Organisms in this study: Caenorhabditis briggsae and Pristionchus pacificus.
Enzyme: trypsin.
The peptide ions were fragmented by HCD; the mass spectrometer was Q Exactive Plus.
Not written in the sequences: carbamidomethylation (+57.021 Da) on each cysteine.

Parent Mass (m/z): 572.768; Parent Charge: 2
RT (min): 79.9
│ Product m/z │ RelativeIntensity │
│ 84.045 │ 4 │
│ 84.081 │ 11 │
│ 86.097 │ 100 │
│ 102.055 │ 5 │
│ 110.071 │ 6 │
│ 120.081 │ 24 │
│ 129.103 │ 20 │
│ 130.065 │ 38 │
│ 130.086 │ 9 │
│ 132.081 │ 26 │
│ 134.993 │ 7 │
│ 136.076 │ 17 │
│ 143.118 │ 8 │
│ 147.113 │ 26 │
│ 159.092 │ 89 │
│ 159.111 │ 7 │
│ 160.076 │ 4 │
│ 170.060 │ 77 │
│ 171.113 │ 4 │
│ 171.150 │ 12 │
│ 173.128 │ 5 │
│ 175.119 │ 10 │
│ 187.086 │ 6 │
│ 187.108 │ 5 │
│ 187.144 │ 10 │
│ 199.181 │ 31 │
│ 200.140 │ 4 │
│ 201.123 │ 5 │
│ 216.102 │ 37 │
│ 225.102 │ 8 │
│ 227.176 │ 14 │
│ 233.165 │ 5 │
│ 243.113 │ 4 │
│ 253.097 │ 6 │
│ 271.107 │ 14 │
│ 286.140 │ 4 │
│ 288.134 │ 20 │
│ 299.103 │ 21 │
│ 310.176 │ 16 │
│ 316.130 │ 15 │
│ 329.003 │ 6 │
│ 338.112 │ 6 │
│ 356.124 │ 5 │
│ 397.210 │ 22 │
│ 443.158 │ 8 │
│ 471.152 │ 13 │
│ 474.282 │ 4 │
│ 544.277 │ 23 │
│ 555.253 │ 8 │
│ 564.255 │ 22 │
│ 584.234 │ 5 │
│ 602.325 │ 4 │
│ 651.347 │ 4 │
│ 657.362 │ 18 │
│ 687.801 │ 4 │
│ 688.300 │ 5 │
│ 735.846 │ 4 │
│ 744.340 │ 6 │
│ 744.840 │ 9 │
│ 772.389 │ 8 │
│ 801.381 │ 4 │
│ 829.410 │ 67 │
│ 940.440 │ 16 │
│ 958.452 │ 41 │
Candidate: WEGDIFSYK
Probability: 99%
Elemental formula: C55H73N11O16
Matched intensity: 55%
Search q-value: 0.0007
From protein: Abcf-2 (WBGene00278445, A0A2A6BW43)
Organism: Pristionchus pacificus
Observed mass: 1143.521 Da
Stretches of unproven order: none
Assigned peaks: y1 = 147.113; y2 = 310.176; y3 = 397.210; y4 = 544.277; y5 = 657.362; y6 = 772.389; y7 = 829.410; y8 = 958.452; b2 = 316.130; y1-H2O = 129.103; y1-NH3 = 130.086; y8-H2O = 940.440; a2 = 288.134; precursor-NH3^2 = 564.255; int GDI = 286.140; E-H2O immonium = 84.045; K-NH3 immonium = 84.081; L/I immonium = 86.097; E immonium = 102.055; F immonium = 120.081; Y immonium = 136.076; W immonium = 159.092